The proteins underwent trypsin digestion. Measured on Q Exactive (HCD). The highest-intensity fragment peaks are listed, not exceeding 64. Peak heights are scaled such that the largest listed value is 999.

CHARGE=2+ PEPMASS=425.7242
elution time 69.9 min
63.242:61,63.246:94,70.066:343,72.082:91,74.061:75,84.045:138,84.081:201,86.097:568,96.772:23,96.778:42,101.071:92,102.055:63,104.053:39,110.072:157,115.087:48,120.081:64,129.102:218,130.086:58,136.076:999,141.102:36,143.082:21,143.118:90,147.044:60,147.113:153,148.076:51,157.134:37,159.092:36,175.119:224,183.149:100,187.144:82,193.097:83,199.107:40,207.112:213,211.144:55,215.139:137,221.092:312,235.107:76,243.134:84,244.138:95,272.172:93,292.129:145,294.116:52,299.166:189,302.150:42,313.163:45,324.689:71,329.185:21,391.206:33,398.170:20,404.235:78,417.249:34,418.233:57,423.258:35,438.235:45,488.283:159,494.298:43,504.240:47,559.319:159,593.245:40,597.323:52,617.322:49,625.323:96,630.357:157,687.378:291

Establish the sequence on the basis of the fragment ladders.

The precursor at m/z 425.7242, charge 2+, has a neutral mass of 849.434 Da.

y ladder, read from the C-terminal end, beginning with water plus a proton (19.018):
y1 175.119: +156.101 = R
y3 417.249: +242.130 = a gap consistent with E + L/I, or K + N
y4 488.283: +71.034 = A
y5 559.319: +71.036 = A
y6 630.357: +71.038 = A
y7 687.378: +57.021 = G
Step from the final y ion to the whole peptide (MH+): 163.06 = Y

The b series is read from the N-terminus and starts from a proton (1.007):
b2 221.092: +220.085 = a gap consistent with G + Y
b3 292.129: +71.037 = A

What the steps support is YGAAA<gap 242.130>R; they leave the rest open.

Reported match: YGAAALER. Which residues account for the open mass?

242.130 Da is LE, whose residues add up to 242.127.
The whole peptide comes to 849.434 Da, against 849.434 measured.

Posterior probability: 99%
Fragment assignments:
ion	m/z
Y immonium	136.08
L/I immonium	86.10
b2	221.09
y7	687.38
y1	175.12
y5	559.32
y4	488.28
y6	630.36
b3	292.13
E-18 immonium	84.05
internal LE-28	215.14
internal LE	243.13
a2	193.10
E immonium	102.06
internal AA-28	115.09
y3	417.25
internal AA	143.08